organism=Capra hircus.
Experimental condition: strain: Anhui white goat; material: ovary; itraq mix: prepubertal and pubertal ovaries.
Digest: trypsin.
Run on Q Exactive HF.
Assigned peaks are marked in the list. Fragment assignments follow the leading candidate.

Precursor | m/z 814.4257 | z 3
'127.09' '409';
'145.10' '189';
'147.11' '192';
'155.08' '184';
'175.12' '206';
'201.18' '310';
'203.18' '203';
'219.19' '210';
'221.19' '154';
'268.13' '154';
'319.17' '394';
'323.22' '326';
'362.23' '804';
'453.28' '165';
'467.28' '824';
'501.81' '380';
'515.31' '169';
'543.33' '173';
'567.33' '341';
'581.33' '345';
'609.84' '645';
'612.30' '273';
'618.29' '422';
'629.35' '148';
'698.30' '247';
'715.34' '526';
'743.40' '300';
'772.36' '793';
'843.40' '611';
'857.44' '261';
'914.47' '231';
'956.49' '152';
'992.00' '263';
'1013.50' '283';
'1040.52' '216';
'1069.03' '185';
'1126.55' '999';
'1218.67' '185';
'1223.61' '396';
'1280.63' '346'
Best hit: unidentified